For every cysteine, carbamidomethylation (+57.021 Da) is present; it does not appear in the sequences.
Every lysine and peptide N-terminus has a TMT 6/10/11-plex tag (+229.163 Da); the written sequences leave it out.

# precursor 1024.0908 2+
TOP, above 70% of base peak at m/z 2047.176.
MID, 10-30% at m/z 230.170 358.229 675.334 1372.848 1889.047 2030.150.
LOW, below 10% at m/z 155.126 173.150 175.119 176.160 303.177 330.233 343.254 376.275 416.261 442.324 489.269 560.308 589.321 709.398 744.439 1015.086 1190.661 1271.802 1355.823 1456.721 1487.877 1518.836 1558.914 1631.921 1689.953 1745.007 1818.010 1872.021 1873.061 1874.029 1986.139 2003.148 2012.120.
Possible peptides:
* QMADTGKLNTLLQR (99%)
Modified residues: only the fixed ones
Calculated mass: 2046.1661 Da
Error: +0.4 ppm
Intensity explained: 74%
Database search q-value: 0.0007
Protein: Heterogeneous nuclear ribonucleoprotein U (HNRNPU, Q00839)
Observed mass: 2046.167 Da
Peak annotations:
175.119,y1
303.177,y2
416.261,y3
744.439,y6
1271.802,y9
1372.848,y10
1487.877,y11
1558.914,y12
1689.953,y13
358.229,b1
489.269,b2
560.308,b3
675.334,b4
1190.661,b7
709.398,b9^2
1518.836,b10
1631.921,b11
1745.007,b12
1873.061,b13
1355.823,y10-NH3
330.233,a1
1015.086,prec-H2O^2
2047.176,prec
230.170,intact tag

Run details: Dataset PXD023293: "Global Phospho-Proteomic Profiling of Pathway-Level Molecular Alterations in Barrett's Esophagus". The analysed material came from Homo sapiens. Sample details: material: esophageal biopsy; multiplexed: Barrett's esophagus, paired adjacent normal and non-Barrett's control biopsies. Cleaved with trypsin. Instrument | Q Exactive HF-X. Multiply charged fragments may be listed at their singly charged m/z, since the data were charge-deconvoluted.